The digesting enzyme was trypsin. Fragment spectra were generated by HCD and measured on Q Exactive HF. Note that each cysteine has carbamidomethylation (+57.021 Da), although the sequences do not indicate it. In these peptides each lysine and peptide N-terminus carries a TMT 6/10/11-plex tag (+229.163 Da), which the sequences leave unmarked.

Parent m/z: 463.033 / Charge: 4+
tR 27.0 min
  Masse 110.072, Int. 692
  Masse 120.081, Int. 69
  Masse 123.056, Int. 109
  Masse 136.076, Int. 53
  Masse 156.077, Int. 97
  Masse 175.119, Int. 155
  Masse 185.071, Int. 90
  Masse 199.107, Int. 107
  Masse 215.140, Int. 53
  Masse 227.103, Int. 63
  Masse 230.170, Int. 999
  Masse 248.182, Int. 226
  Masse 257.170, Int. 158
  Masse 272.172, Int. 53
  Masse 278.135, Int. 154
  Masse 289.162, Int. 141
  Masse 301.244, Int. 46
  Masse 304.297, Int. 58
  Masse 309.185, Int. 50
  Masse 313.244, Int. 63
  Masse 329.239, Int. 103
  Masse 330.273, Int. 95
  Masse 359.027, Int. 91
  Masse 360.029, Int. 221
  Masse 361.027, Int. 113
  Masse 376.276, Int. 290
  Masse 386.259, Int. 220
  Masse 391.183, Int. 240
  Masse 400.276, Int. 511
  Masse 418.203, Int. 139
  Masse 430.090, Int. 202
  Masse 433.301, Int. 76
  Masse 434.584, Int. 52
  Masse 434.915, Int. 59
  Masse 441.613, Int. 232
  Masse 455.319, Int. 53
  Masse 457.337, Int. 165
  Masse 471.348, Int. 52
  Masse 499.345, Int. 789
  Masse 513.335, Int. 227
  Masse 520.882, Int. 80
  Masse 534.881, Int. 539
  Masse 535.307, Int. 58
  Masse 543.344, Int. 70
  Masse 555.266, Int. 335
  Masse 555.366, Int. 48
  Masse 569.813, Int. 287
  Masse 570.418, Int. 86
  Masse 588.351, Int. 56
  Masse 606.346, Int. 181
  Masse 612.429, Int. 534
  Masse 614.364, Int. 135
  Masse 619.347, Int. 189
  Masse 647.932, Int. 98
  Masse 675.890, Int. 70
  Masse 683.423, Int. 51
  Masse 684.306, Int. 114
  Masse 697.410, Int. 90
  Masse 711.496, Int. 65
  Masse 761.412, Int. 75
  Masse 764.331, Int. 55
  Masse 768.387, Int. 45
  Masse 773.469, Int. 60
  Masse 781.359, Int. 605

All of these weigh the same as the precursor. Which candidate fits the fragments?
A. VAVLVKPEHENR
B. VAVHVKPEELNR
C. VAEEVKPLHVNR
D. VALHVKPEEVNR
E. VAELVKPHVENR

Option A.

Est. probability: 0.99
Fragment annotation:
| m/z | ion |
|---|---|
| 110.072 | immonium H |
| 175.119 | y1 |
| 199.107 | int PE-CO |
| 227.103 | int PE |
| 230.170 | intact tag |
| 278.135 | y4++ |
| 289.162 | y2 |
| 301.244 | a1 |
| 329.239 | b1 |
| 391.183 | y6++ |
| 400.276 | b2 |
| 418.203 | y3 |
| 455.319 | int KP |
| 457.337 | int VK |
| 471.348 | a3 |
| 499.345 | b3 |
| 534.881 | b6++ |
| 555.266 | y4 |
| 569.813 | y7++ |
| 570.418 | int LVK |
| 612.429 | b4 |
| 619.347 | y8++ |
| 647.932 | b8++ |
| 675.890 | y9++ |
| 684.306 | y5 |
| 711.496 | b5 |
| 764.331 | y6-NH3 |
| 781.359 | y6 |